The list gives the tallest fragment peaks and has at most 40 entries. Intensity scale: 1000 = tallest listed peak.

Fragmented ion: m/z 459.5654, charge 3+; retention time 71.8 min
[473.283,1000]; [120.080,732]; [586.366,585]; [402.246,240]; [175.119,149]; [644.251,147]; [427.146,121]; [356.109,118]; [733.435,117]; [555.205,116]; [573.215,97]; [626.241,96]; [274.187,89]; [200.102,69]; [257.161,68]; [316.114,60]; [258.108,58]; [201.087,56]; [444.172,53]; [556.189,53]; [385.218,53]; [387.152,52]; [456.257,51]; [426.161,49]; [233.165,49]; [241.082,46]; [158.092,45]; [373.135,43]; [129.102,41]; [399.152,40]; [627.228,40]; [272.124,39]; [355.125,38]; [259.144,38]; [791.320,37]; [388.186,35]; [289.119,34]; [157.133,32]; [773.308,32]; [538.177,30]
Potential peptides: {"QEDAEAFLAQVR": 0.99}
Modified residues: none
Monoisotopic mass: 1375.6732 Da
Cleavages seen: 10 of 11
Protein match: Protein TIC 22, chloroplastic (TIC22, Q9ZST9)
Protein positions: 96-107
Protein's organism: Pisum sativum
Measured neutral mass: 1375.674 Da
Residues whose order the peaks leave open: Q1-E2
Identified fragments: 473.28 = y4 | 120.08 = imm F | 586.37 = y5 | 402.25 = y3 | 175.12 = y1 | 644.25 = b6 | 427.15 = b4-NH3 | 356.11 = b3-NH3 | 733.44 = y6 | 555.21 = b5-H2O | 573.22 = b5 | 626.24 = b6-H2O | 274.19 = y2 | 200.10 = int. AQ | 257.16 = y2-NH3 | 316.11 = int. EDA | 258.11 = b2 | 201.09 = int. AE | 444.17 = b4 | 556.19 = b5-NH3 | 385.22 = y3-NH3 | 387.15 = int. DAEA | 456.26 = y4-NH3 | 426.16 = b4-H2O | 241.08 = b2-NH3 | 158.09 = y1-NH3 | 373.14 = b3 | 627.23 = b6-NH3 | 272.12 = int. AEA | 355.13 = b3-H2O | 791.32 = b7 | 773.31 = b7-H2O

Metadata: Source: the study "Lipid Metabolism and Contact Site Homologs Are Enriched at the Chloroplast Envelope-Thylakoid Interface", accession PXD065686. The sample material stems from Lathyrus oleraceus. Recorded for this sample: material: chloroplast membrane fraction; extract: sucrose gradient membrane fraction, in-gel tryptic digest. Digestion protease: trypsin. Instrument used: Orbitrap Eclipse.